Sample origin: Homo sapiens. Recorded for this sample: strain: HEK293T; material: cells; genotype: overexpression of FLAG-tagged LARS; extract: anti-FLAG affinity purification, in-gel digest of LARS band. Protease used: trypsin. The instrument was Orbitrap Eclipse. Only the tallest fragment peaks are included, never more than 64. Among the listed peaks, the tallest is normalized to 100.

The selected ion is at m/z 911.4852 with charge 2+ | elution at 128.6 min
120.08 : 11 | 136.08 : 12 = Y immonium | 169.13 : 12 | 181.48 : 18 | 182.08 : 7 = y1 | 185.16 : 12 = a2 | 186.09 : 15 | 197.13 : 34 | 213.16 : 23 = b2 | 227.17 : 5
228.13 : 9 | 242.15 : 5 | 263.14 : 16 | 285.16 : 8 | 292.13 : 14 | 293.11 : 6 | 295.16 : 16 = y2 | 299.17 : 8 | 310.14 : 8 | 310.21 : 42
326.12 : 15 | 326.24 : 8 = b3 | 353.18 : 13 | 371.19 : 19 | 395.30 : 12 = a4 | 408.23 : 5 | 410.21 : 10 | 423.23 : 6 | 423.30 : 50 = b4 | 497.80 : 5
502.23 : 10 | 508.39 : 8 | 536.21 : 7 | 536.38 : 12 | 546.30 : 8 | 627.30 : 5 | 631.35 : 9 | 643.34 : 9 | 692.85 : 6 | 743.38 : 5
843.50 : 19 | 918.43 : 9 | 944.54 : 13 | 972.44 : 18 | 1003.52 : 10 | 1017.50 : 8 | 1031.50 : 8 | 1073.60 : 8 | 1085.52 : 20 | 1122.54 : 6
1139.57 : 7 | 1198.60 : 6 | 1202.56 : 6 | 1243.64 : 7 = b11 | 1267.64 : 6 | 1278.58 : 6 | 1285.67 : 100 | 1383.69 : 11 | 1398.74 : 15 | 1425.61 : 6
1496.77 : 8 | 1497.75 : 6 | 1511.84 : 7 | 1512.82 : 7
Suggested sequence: VILPVSVDEYQVGQLY [85%]
Chemical formula: C85H132N18O26
Theoretical neutral mass: 1820.9560 Da
Error: -0.1 ppm
Matched intensity: 18%
Protein match: Phosphatidylinositol transfer protein alpha isoform (PITPNA, Q00169)
Location: 9-24
Organism: Homo sapiens
Cleavage: one end was not made by the enzyme
Order taken from the database: V1-I2, V5-Q11, V12-Q14